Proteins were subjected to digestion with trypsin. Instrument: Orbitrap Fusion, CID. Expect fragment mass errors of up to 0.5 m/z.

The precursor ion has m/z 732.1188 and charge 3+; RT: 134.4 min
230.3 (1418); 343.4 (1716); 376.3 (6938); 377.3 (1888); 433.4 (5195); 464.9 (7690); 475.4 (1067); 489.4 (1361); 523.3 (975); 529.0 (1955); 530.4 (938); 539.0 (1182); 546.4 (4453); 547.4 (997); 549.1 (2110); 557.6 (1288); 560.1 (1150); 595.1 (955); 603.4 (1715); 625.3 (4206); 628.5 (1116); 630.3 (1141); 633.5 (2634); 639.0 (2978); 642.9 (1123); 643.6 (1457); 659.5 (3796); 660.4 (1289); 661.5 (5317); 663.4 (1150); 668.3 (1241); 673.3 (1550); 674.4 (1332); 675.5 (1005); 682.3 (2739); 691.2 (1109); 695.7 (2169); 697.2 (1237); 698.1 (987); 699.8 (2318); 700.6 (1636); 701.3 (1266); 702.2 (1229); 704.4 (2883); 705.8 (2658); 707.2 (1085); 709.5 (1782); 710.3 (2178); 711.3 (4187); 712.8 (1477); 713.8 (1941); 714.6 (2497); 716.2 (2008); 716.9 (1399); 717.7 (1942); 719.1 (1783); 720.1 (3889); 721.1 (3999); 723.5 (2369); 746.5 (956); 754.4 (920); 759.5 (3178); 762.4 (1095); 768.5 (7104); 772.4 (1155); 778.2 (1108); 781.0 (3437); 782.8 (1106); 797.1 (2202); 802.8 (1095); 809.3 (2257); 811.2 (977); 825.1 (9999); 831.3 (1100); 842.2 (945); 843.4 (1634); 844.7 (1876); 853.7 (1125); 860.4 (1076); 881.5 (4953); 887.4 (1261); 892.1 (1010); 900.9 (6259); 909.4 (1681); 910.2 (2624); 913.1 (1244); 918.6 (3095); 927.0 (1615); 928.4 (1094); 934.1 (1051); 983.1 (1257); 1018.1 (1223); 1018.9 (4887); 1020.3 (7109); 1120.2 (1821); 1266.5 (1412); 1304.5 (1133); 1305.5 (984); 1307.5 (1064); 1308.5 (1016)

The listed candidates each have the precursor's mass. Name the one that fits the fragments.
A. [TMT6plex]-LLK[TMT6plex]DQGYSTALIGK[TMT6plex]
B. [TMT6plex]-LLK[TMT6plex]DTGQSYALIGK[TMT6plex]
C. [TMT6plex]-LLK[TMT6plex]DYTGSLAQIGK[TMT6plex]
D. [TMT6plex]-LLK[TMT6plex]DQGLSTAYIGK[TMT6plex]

It's A: [TMT6plex]-LLK[TMT6plex]DQGYSTALIGK[TMT6plex]. How many b and y ions does each candidate match? 21 for A, 15 for B, 15 for C and 17 for D.

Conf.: 0.99
Fragment annotation: {"y1": 376.3, "y2": 433.4, "y3": 546.4, "y4": 659.5, "y7": 918.6, "y13++": 927.0, "b1": 343.4, "b4++": 464.9, "b5++": 529.0, "b6++": 557.6, "b7++": 639.0, "b10++": 768.5, "b11++": 825.1, "b12++": 881.5, "b13++": 910.2, "b10-H2O++": 759.5, "y1 isotope": 377.3, "y3 isotope": 547.4, "y4 isotope": 660.4}